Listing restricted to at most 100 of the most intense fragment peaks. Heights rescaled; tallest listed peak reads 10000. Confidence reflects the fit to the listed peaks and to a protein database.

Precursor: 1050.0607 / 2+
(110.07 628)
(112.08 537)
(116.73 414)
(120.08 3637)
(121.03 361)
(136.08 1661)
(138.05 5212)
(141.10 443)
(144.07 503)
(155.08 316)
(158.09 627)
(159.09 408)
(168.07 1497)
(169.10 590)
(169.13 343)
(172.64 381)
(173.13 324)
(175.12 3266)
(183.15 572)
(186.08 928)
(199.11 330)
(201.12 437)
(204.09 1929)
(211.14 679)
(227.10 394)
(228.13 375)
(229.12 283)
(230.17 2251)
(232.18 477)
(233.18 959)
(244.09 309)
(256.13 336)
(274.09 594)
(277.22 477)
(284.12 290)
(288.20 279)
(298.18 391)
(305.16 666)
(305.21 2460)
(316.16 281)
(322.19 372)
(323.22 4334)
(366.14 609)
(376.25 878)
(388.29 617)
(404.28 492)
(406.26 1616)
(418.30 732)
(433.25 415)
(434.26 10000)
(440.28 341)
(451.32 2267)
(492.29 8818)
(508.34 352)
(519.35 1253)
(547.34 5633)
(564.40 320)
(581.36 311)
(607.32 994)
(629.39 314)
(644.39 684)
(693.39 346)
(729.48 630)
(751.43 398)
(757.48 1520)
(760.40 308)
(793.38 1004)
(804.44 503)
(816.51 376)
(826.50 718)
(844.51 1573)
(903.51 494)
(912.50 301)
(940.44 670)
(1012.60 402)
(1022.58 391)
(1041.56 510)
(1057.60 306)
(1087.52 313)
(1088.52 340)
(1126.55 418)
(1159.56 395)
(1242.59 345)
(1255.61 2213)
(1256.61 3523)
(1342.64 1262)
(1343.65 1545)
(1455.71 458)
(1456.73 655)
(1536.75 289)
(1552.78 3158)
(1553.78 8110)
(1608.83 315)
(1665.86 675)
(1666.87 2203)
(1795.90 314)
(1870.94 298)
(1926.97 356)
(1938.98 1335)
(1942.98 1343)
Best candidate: [TMTpro]-ELPLSPAFFGEDGIFR, firm, 99%
Formula: C93[13C]7H148N20[15N]2O27
Mass error: +0.4 ppm
Bonds covered: 12 of 15
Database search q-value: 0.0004
Source protein: Pre-B-cell leukemia transcription factor-interacting protein 1 (PBXIP1, Q96AQ6)
Protein positions: 635-650
Order taken from the database: P6-A7, G10-E11, G13-I14
Ion assignments:
175.12 y1
322.19 y2
492.29 y4
607.32 y5
793.38 y7
940.44 y8
1087.52 y9
1255.61 y11
1342.64 y12
1455.71 y13
1552.78 y14
1665.86 y15
434.26 b1
547.34 b2
644.39 b3
757.48 b4
844.51 b5
1012.60 b7
158.09 y1-NH3
305.16 y2-NH3
826.50 b5-H2O
406.26 a1
519.35 a2
729.48 a4
816.51 a5
141.10 PA-CO internal
169.10 PA internal
173.13 LS-CO internal
183.15 LP-CO internal
201.12 LS internal
211.14 LP internal
256.13 SPA internal
298.18 PLS internal
316.16 PAF internal
120.08 Imm-F
305.21 intact tag
1088.52 y9 M+1
1343.65 y12 M+1
1456.73 y13 M+1

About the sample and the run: Species: Homo sapiens. Peptides were produced with trypsin as the protease. The spectra come from Orbitrap Exploris 480, and fragmentation was by HCD.